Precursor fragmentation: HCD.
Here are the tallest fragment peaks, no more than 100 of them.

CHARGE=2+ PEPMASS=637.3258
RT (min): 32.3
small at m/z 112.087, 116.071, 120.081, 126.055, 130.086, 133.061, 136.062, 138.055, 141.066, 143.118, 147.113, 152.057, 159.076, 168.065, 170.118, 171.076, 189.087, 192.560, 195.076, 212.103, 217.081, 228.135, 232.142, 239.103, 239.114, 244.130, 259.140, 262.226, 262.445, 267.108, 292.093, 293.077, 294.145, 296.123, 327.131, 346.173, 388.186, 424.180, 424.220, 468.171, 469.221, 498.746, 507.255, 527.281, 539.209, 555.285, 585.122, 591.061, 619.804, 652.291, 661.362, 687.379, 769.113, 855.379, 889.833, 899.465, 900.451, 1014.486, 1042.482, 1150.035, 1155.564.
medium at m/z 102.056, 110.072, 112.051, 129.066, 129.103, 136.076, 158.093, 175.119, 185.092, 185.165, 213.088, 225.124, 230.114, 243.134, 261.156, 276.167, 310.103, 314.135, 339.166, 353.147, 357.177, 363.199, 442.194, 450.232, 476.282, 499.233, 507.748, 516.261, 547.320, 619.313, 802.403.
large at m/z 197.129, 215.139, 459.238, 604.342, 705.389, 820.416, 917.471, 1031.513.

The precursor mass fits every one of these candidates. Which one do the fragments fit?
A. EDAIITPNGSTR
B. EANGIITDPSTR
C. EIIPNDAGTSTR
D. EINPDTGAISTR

D
A count of matched b and y ions gives 3 for A, 3 for B, 6 for C and 14 for D.

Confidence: near certain
Fragment matches: 175.119: y1+, 276.167: y2+, 363.199: y3+, 476.282: y4+, 547.320: y5+, 604.342: y6+, 705.389: y7+, 820.416: y8+, 917.471: y9+, 459.238: y9++, 1031.513: y10+, 516.261: y10++, 243.134: b2+, 357.177: b3+, 158.093: y1-NH3+, 259.140: y2-NH3+, 346.173: y3-NH3+, 687.379: y7-H2O+, 802.403: y8-H2O+, 899.465: y9-H2O+, 900.451: y9-NH3+, 450.232: y9-H2O++, 1014.486: y10-NH3+, 507.255: y10-H2O++, 507.748: y10-NH3++, 225.124: b2-H2O+, 339.166: b3-H2O+, 652.291: b6-H2O+, 102.056: a1+, 215.139: a2+, 129.066: internal GA, 141.066: internal TG-H2O, 159.076: internal TG, 171.076: internal ST-H2O, 185.092: internal PD-CO, 189.087: internal ST, 212.103: internal NP, 213.088: internal PD, 217.081: internal DT, 228.135: internal IN, 230.114: internal TGA, 296.123: internal PDT-H2O, 314.135: internal PDT, 327.131: internal NPD, 442.194: internal PDTGA, 112.087: immonium R-NH3